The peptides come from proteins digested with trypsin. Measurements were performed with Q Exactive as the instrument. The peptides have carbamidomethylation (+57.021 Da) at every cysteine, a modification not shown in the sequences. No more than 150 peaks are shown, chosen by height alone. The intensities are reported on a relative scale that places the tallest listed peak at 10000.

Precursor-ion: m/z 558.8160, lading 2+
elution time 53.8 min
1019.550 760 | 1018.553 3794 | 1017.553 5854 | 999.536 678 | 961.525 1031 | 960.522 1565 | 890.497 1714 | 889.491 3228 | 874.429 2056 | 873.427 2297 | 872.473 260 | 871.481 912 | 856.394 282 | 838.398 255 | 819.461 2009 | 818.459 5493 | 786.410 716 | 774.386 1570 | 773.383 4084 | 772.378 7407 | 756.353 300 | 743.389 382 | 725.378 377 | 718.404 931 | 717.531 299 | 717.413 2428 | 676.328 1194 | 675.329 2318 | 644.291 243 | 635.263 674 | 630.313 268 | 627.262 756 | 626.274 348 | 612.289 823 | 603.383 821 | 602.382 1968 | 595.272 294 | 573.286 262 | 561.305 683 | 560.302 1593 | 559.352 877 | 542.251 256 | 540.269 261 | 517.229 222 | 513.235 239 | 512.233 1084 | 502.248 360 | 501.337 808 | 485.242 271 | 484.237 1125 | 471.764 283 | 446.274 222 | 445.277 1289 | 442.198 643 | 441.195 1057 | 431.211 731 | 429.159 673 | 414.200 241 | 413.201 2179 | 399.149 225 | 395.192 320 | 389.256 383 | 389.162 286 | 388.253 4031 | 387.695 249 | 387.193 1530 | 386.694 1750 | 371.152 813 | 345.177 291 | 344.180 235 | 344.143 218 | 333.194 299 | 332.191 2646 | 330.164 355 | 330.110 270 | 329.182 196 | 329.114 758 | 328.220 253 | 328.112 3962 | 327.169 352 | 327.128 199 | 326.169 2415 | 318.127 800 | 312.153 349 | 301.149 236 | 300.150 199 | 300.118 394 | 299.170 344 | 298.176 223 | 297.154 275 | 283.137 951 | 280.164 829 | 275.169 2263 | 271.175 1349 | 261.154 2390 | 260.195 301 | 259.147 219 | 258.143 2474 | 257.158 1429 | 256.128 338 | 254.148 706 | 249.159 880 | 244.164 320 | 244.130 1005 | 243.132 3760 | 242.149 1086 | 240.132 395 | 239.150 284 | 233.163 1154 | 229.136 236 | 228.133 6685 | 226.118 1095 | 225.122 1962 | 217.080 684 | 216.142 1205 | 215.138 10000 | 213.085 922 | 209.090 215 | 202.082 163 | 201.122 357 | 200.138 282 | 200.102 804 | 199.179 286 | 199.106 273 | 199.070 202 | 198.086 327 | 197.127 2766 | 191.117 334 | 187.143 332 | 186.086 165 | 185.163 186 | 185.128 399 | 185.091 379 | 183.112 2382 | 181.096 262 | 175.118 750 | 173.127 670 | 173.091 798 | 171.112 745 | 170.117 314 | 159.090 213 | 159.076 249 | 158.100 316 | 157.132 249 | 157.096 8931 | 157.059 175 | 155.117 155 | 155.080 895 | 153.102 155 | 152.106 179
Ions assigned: none
Peptide call: no confident match
Measured neutral mass: 1115.617 Da